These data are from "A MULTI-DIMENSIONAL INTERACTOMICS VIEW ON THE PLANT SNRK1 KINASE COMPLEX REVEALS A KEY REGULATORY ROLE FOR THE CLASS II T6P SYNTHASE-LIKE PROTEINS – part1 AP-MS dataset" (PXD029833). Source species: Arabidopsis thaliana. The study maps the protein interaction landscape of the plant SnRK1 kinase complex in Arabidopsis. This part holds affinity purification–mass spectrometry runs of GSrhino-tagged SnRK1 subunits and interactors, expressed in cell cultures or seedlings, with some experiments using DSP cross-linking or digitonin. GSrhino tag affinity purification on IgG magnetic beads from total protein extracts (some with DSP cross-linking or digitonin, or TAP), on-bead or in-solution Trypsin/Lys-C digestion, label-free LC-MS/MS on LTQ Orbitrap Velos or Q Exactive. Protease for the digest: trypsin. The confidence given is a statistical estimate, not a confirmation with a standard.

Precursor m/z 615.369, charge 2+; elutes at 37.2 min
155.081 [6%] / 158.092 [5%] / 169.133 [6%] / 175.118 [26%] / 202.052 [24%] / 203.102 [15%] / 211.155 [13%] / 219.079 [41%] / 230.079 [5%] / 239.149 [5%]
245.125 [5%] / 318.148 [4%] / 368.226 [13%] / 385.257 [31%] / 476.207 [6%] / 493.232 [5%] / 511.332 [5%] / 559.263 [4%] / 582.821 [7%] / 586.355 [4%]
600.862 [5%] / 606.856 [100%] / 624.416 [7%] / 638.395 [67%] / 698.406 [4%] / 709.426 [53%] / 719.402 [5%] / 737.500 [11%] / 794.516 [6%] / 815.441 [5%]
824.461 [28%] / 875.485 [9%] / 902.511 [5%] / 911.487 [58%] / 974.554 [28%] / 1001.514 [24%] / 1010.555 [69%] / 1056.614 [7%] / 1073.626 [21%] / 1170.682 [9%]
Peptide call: RVVGVLLGSSSR (0.99)
Elemental formula: C52H96N18O16 | Calculated mass: 1228.7252 Da | Intensity explained: 32% | Bonds covered: 8 of 11 | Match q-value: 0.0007 | Measured neutral mass: 1228.723 Da | Order taken from the database: G4-V5
Annotated peaks:
158.092,y1-NH3
175.118,y1
239.149,b2-NH3
245.125,y2-NH3
476.207,y5-NH3
493.232,y5
511.332,b5
606.856,precursor-NH3++
624.416,b6
719.402,y7
737.500,b7
794.516,b8
875.485,y9
974.554,y10
1073.626,y11
Another precursor seems to contribute: AM(ox)VSDAPGVPLR (2+, m/z 614.82): b2 219.079, b3 318.148, y6 638.395, y7 709.426, y8 824.461, y9 911.487, y10 1010.555